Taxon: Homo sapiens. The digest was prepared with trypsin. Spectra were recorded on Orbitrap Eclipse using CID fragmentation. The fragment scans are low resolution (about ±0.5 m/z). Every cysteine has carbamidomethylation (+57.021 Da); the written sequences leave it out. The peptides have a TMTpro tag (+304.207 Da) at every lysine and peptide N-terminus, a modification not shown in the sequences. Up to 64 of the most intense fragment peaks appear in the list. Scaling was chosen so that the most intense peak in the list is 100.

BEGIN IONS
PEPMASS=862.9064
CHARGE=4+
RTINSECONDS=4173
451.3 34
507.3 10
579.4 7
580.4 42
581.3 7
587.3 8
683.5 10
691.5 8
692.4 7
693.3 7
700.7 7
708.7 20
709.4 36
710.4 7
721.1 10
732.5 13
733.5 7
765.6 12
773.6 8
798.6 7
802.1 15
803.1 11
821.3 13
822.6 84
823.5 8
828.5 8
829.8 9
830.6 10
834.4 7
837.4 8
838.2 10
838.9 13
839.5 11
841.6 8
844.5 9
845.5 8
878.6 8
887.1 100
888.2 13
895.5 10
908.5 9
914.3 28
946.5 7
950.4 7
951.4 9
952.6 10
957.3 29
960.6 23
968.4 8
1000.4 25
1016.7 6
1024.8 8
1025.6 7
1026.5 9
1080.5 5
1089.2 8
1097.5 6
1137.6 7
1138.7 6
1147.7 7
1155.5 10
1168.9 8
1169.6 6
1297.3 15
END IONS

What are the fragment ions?
y1 at 451.3, y2 at 580.4, y3 at 709.4, y9^2 at 765.6, y12^2 at 952.6, y15^2 at 1147.7, b2 at 507.3, b4 at 732.5, b5 at 895.5, b6 at 1026.5, b7 at 1155.5, b11^2 at 837.4, b12^2 at 887.1, b13^2 at 960.6, b14^2 at 1024.8, b15^2 at 1089.2, b18^2 at 1297.3, y3-H2O at 691.5, b7-H2O at 1137.6, b11-H2O^2 at 828.5, y2 isotope at 581.3, y3 isotope at 710.4, b4 isotope at 733.5, b7-H2O isotope at 1138.7

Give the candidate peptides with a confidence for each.
TTPQYMENM[+15.9949]EQVFEQCQQFEEK - 95%

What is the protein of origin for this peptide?
Protein kinase C and casein kinase substrate in neurons protein 1 (PACSIN1, Q9BY11), residues 219 to 240.

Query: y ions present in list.
y1, y2, y3, y9, y12 and y15.

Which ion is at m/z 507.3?
The peak at m/z 507.3 comes from b2, that is, the first 2 residues (TT), charge 1+.